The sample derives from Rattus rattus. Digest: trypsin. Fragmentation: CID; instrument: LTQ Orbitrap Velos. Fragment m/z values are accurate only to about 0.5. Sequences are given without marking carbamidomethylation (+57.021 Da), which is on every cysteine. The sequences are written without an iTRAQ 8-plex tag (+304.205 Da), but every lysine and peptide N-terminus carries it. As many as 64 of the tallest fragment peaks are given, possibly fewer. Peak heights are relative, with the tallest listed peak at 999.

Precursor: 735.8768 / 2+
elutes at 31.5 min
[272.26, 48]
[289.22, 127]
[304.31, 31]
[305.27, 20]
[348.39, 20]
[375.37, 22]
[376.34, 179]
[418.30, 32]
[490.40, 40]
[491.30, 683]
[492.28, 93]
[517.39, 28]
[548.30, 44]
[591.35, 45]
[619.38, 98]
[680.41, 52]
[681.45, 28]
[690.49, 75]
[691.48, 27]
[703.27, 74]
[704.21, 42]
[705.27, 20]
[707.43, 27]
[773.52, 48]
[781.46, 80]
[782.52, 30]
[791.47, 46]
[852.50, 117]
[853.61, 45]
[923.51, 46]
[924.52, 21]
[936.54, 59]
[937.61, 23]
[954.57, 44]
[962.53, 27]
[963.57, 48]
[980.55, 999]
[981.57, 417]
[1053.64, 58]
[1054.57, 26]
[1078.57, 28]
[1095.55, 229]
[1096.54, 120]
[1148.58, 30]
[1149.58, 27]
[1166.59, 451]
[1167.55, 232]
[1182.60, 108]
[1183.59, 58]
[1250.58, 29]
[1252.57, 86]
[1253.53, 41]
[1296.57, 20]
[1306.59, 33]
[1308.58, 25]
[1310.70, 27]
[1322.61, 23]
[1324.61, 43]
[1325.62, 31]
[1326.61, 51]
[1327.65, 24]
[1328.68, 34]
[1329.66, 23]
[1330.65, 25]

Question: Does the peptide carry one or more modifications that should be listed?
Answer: No modification to report.

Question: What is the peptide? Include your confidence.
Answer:
1) ADGAATYVENR, very strong

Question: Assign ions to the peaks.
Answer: [(272.26, "y2-17"), (289.22, "y2"), (348.39, "a1"), (376.34, "b1"), (418.30, "y3"), (491.30, "b2"), (492.28, "b2 13C"), (517.39, "y4"), (591.35, "a4"), (619.38, "b4"), (680.41, "y5"), (681.45, "y5 13C"), (690.49, "b5"), (691.48, "b5 13C"), (773.52, "b6-18"), (781.46, "y6"), (782.52, "y6 13C"), (791.47, "b6"), (852.50, "y7"), (853.61, "y7 13C"), (923.51, "y8"), (924.52, "y8 13C"), (936.54, "b7-18"), (937.61, "b7-18 13C"), (954.57, "b7"), (962.53, "y9-18"), (963.57, "y9-17"), (980.55, "y9"), (981.57, "y9 13C"), (1053.64, "b8"), (1054.57, "b8 13C"), (1078.57, "y10-17"), (1095.55, "y10"), (1096.54, "y10 13C"), (1182.60, "b9"), (1183.59, "b9 13C"), (1296.57, "b10")]